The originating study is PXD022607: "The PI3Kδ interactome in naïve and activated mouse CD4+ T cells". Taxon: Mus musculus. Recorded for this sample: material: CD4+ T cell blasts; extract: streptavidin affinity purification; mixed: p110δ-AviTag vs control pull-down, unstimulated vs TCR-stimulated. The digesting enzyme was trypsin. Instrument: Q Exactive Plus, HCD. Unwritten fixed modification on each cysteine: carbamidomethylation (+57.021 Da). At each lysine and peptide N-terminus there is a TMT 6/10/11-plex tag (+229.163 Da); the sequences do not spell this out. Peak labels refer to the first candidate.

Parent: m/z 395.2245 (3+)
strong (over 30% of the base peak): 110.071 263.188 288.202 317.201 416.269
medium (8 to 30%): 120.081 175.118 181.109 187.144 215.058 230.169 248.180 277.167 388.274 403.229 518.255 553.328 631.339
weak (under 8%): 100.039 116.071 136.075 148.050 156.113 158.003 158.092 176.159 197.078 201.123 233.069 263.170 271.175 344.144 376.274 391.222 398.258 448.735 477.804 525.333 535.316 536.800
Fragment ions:
immonium H: 110.07
y1-NH3: 158.09
y1: 175.12
whole tag: 230.17
y2-NH3: 271.18
b3 2+: 277.17
y2: 288.20
b1: 317.20
int IDD: 344.14
a2: 388.27
b5 2+: 391.22
b2-H2O: 398.26
y3: 403.23
b2: 416.27
b6 2+: 448.74
y4: 518.26
a3: 525.33
b3-H2O: 535.32
b3: 553.33
y5: 631.34
Best candidate: SVHIDDLR
Probability: 99%
Elemental formula: C48[13C]4H87N14[15N]O16; Theoretical neutral mass: 1182.6560 Da; Precursor mass error: -3.6 ppm; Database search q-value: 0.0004; Protein: E3 ubiquitin-protein ligase RNF213 (Rnf213, E9Q555); Residues: 3398-3405; Neutral mass: 1182.652 Da